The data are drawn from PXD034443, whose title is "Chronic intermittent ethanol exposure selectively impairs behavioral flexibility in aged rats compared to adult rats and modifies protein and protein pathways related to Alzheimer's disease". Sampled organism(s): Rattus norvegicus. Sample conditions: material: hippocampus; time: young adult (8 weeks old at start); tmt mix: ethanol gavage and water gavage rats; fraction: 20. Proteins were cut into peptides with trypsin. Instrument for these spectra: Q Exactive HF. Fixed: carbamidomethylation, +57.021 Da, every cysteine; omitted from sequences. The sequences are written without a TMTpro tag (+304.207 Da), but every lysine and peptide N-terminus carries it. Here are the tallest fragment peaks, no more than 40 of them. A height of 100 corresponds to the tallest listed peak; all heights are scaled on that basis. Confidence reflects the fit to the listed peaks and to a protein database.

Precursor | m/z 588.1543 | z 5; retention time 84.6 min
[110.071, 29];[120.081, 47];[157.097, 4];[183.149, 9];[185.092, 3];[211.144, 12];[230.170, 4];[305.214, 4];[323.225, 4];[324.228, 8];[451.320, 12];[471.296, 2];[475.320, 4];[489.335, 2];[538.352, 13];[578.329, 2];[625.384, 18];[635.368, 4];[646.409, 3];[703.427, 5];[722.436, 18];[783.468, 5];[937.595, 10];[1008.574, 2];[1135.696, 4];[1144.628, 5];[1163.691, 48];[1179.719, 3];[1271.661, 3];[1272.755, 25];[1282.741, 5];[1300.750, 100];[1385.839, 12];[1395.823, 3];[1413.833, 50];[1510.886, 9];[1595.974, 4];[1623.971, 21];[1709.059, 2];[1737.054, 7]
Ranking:
1) EKAPEHIPLLFIAFPSSK, 99%
Modifications: only the fixed ones | Elemental formula: C121[13C]21H225N25[15N]6O34 | Monoisotopic mass: 2935.7357 Da | Backbone bonds with an ion: 11 of 17 | Organism: Rattus norvegicus | Measured neutral mass: 2935.735 Da | Stretches of unproven order: E1-A3, P4-E5, F11-F14
Fragment annotation: 451.320 y1+ +K, 538.352 y2+ +S, 625.384 y3+ +S, 722.436 y4+ +P, 937.595 b3+ +EKA, 1163.691 b5+ +PE, 1300.750 b6+ +H, 1413.833 b7+ +I, 1510.886 b8+ +P, 1623.971 b9+ +L, 1737.054 b10+ +L, 1282.741 b6-H2O+, 1395.823 b7-H2O+, 1135.696 a5+, 1272.755 a6+, 1385.839 a7+, 1595.974 a9+, 1709.059 a10+, 157.097 int(PS-CO), 183.149 int(IP-CO), 185.092 int(PS), 211.144 int(IP), 324.228 int(IPL), 471.296 int(PLLF), 110.071 immonium H, 120.081 immonium F, 305.214 cleaved tag